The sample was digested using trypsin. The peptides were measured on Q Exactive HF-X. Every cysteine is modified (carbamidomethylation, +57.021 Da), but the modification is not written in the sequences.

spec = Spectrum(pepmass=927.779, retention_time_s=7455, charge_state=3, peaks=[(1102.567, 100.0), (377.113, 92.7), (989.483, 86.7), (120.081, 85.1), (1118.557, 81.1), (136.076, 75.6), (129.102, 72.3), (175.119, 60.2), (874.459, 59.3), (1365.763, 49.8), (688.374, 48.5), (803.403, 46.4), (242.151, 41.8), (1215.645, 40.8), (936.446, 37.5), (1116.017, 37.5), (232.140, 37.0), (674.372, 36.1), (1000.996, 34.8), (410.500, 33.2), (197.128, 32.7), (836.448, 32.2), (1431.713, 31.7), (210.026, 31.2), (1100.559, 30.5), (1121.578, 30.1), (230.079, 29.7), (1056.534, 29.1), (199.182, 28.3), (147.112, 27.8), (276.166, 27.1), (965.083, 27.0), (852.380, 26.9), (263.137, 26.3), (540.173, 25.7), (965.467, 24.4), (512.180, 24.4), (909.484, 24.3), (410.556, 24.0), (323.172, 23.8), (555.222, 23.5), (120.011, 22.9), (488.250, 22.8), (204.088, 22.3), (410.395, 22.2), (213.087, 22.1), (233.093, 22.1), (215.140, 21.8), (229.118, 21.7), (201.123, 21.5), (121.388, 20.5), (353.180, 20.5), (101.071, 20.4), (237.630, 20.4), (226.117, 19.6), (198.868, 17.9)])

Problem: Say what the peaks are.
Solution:
1102.567  y9
377.113  b3
989.483  y8
136.076  imm Y
175.119  y1
874.459  y7
1215.645  y10
674.372  y5
1000.996  y17++
1431.713  y12
1121.578  y19++
230.079  b2
1056.534  y18-NH3++
540.173  b4
512.180  a4
101.071  imm Q

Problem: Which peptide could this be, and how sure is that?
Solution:
  NDM(ox)YLQLQAEQDTLIDAEEKIER (prob. 0.99)

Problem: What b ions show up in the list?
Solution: b2, b3 and b4.